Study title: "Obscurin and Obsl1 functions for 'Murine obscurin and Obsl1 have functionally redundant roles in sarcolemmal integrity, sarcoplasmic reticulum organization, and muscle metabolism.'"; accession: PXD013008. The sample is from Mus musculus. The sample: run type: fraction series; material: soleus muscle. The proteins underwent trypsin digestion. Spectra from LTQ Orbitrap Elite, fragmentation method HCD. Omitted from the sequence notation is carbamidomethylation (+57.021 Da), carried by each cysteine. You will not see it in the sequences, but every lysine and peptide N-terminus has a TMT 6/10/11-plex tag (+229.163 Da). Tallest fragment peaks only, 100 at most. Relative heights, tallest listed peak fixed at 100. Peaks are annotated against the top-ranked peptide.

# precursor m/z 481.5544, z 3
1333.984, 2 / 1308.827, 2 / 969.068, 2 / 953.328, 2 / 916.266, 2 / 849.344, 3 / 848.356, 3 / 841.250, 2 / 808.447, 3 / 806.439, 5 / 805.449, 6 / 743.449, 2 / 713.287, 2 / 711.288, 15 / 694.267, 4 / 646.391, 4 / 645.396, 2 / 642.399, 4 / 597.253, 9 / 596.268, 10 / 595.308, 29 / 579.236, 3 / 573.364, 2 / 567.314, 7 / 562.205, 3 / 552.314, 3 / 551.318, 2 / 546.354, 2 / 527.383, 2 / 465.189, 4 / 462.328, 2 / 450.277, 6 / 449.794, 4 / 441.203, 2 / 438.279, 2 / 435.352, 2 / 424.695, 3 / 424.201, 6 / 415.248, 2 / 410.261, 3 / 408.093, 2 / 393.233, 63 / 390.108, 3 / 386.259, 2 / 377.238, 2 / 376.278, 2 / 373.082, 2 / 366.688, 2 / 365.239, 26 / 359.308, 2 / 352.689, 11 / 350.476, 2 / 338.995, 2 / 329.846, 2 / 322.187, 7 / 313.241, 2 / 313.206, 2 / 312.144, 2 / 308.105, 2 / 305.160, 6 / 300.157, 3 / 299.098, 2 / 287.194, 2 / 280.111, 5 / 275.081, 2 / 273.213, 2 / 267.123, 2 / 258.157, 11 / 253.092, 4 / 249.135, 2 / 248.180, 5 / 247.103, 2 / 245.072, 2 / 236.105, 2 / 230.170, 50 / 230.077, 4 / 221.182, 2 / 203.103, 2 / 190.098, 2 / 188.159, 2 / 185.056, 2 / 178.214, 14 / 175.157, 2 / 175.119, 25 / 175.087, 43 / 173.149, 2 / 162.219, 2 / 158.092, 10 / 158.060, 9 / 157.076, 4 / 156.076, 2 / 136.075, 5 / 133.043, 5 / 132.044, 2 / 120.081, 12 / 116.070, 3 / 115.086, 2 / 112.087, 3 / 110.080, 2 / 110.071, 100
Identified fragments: y1 at 175.119; y2 at 322.187; y5 at 711.288; b1 at 393.233; b2 at 595.308; b3++ at 366.688; b4++ at 424.201; y1-NH3 at 158.092; y2-NH3 at 305.160; y3-NH3 at 465.189; y4-NH3 at 579.236; y5-NH3 at 694.267; a1 at 365.239; a2 at 567.314; internal DN at 230.077; internal HD at 253.092; internal NC at 275.081; internal CF-CO at 280.111; internal CF at 308.105; internal DNC at 390.108; Imm-H at 110.071; Imm-R-NH3 at 112.087; Imm-F at 120.081; Imm-C(cam) at 133.043; Imm-Y at 136.075; cleaved tag at 230.170
Ranked matches:
1. YW[Oxidation]HDNCFR	strong
Mods: oxidation on W2
Molecular formula: C62[13C]4H88N17[15N]O17S
Calculated monoisotopic mass: 1441.6400 Da
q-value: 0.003
Protein's organism: Mus musculus
Measured neutral mass: 1441.641 Da
Order taken from the database: N5-C6